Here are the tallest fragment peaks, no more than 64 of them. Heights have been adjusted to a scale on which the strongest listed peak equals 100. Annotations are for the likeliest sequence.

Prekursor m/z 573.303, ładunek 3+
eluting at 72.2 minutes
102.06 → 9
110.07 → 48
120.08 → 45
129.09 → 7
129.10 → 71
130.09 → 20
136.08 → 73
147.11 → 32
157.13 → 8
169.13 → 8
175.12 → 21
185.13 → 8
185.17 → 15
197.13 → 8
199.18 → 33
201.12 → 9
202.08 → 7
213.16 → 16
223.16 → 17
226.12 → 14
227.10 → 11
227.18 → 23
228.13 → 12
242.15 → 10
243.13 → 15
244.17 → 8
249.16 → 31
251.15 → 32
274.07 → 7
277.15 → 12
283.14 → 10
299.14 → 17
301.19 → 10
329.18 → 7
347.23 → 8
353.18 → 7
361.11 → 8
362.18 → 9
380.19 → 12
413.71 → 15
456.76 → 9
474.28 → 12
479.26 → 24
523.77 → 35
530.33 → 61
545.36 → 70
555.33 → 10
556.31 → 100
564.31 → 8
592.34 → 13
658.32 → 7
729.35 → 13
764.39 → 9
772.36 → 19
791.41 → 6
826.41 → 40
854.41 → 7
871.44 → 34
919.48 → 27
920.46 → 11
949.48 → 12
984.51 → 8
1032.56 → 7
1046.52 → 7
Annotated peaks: 102.06 = Imm-E | 110.07 = Imm-H | 120.08 = Imm-F | 129.10 = y1-H2O | 130.09 = y1-NH3 | 147.11 = y1 | 223.16 = a2 | 251.15 = b2 | 277.15 = y2-NH3 | 362.18 = b3-H2O | 380.19 = b3 | 413.71 = y7++ | 479.26 = b4 | 592.34 = b5 | 729.35 = y6 | 764.39 = b7 | 826.41 = y7
Best hit: HLEVIGDKPSFNSFK
Assignment confidence: 99%
Mods: none
Elemental formula: C79H120N20O23
Calculated monoisotopic mass: 1716.8835 Da
Explained intensity: 33%
Cleavages seen: 8 of 14
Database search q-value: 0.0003
Measured neutral mass: 1716.887 Da

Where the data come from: Digest: trypsin. Fragmentation by HCD.